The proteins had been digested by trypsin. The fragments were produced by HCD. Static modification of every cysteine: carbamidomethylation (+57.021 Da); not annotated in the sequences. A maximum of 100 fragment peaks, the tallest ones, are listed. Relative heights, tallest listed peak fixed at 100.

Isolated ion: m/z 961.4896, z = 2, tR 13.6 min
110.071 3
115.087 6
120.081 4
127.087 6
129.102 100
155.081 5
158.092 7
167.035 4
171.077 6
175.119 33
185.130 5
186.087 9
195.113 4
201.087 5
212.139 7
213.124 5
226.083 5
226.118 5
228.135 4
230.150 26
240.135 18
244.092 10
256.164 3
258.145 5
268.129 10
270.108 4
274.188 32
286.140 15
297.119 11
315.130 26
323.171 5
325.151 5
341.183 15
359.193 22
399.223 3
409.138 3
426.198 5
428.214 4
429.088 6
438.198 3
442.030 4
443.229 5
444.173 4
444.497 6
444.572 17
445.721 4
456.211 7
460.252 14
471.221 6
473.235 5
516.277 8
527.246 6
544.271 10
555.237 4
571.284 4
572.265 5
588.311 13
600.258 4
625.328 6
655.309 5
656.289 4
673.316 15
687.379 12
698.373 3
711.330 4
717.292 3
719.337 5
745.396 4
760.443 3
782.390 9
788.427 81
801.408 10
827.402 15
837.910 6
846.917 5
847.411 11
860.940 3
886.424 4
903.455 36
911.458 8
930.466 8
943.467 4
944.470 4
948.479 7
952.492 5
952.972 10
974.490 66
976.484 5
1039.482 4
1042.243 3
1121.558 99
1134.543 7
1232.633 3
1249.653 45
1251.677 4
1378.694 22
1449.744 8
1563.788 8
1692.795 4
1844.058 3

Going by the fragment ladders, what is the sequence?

The precursor m/z of 961.4896 at charge 2+ translates to a neutral mass of 1920.965 Da.

With water plus a proton (19.018) as the starting point, the y ladder from the C-terminus reads:
y1 175.119: +156.101 = R
y2 274.188: +99.069 = V
y ion 460.252: +186.064 = a gap consistent with W, or A + D, or E + G
y ion 588.311: +128.059 = Q
y ion 687.379: +99.068 = V
y ion 788.427: +101.048 = T
y ion 903.455: +115.028 = D
y ion 974.490: +71.035 = A
y ion 1121.558: +147.068 = F
y ion 1249.653: +128.095 = K
y ion 1378.694: +129.041 = E
y ion 1449.744: +71.050 = A
y ion 1563.788: +114.044 = N
Last y ion to whole peptide (MH+): 358.18 = a gap that this step does not resolve

b ladder as read from the N-terminus, with a proton (1.007) as the base:
b2 230.150: +229.143 = a gap consistent with K + T
b3 359.193: +129.043 = E
b4 473.235: +114.042 = N
b5 544.271: +71.036 = A
b6 673.316: +129.045 = E
b7 801.408: +128.092 = K
b8 948.479: +147.071 = F
b ion 1134.543: +186.064 = a gap consistent with W, or A + D, or E + G

From these steps alone: [gap 229.143]ENAEKFADTVQ[gap 186.064]VR.

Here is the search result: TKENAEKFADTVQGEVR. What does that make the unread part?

Gap 229.143 -> TK (229.143)
Gap 186.064 -> GE (186.064)
Its calculated mass is 1920.954 Da, and the precursor gives 1920.965.

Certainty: 99%
Ions assigned:
mz,ion
120.081,Imm-F
158.092,y1-NH3
175.119,y1
186.087,int. NA
201.087,int. AE
212.139,b2-H2O
213.124,b2-NH3
226.083,int. EN-H2O
228.135,int. VQ
230.150,b2
240.135,int. KE-H2O
244.092,int. EN
258.145,int. KE
268.129,int. GEV-H2O
274.188,y2
286.140,int. GEV
297.119,int. ENA-H2O
315.130,int. ENA
341.183,b3-H2O
359.193,b3
443.229,y4-NH3
444.173,int. ENAE
456.211,b4-NH3
460.252,y4
473.235,b4
516.277,a5
527.246,b5-NH3
544.271,b5
571.284,y5-NH3
588.311,y5
625.328,y11(2+)
655.309,b6-H2O
656.289,b6-NH3
673.316,b6
687.379,y6
782.390,y14(2+)
788.427,y7
801.408,b7
837.910,y15-H2O(2+)
846.917,y15(2+)
886.424,y8-NH3
903.455,y8
930.466,b8-H2O
948.479,b8
952.972,prec-NH3(2+)
974.490,y9
1121.558,y10
1134.543,b10
1232.633,y11-NH3
1249.653,y11
1378.694,y12
1449.744,y13
1563.788,y14